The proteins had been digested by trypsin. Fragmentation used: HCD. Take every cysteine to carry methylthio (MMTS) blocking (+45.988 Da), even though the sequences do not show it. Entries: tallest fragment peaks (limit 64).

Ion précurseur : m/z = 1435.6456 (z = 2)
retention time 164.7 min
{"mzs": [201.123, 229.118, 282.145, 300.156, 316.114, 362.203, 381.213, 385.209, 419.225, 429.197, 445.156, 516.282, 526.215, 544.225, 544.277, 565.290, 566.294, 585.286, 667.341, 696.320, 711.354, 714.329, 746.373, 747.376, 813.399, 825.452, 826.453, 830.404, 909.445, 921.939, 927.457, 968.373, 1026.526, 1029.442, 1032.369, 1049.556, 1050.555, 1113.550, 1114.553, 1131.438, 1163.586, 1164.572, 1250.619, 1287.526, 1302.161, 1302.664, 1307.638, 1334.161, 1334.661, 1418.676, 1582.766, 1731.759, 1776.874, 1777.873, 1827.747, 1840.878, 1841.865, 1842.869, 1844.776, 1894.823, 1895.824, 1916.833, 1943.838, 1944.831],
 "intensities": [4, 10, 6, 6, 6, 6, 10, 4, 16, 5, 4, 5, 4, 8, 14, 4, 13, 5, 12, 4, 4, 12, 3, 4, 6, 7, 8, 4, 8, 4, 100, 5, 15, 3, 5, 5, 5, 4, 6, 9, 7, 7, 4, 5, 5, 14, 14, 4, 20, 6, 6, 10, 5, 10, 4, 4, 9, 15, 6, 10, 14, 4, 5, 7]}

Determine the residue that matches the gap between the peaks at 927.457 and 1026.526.
Gap: 99.069 | Match: valine (V) | Residue mass: 99.068

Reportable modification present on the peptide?
None.

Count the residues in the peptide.
It contains 26 residues.

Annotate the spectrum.
362.203: y4, 419.225: y5, 566.294: y6, 667.341: y7, 830.404: y8, 927.457: y9, 1026.526: y10, 1163.586: y11, 1250.619: y12, 1307.638: y13, 1582.766: y15, 1731.759: y16, 1894.823: y17, 1029.442: y18^2, 229.118: b2, 300.156: b3, 429.197: b4, 544.225: b5, 714.329: b7, 813.399: b8, 1844.776: b16, 1943.838: b17, 909.445: y9-H2O, 1418.676: y14-NH3, 282.145: b3-H2O, 526.215: b5-H2O, 696.320: b7-H2O, 1827.747: b16-NH3, 201.123: a2, 316.114: int AED, 385.209: int DLGV, 445.156: int EAED, 1895.824: y17 iso1, 1944.831: b17 iso1

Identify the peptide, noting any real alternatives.
1. VEAEDLGVYYCFQGSHVPYTFGGGTK [99%]